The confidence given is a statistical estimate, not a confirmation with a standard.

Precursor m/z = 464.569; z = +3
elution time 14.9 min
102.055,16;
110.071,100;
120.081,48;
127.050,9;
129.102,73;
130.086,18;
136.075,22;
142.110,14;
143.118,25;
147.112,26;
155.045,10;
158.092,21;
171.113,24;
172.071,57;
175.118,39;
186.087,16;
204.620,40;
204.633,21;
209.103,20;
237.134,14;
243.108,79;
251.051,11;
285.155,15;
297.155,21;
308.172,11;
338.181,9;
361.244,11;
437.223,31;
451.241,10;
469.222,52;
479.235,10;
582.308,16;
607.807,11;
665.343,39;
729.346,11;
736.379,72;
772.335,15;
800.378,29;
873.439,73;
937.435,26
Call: LGNAVHAM[Oxidation]IMYR [0.98]
Theoretical neutral mass: 1390.6850 Da | Source protein: Carnitine O-palmitoyltransferase 1, muscle isoform (Cpt1b, Q924X2) | Taxon: Mus musculus | Observed mass: 1390.685 Da
Identified fragments: imm(H) 110.071; imm(Y) 136.075; a2 143.118; y1-17 158.092; b2 171.113; y1 175.118; int(GNA) 243.108; b3 285.155; int(AVH) 308.172; y2 338.181; y3 469.222; y4 582.308; y5-64 665.343; y5 729.346; y6-64 736.379; y6 800.378; y7-64 873.439; y7 937.435

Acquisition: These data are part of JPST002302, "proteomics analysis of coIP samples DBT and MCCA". The sample was obtained from Mus musculus. Conditions of this sample: genotype: wild type; treatment: IgG control pull-down. Digested with trypsin. Mass spectrometer: Q Exactive. Fragmentation method: HCD.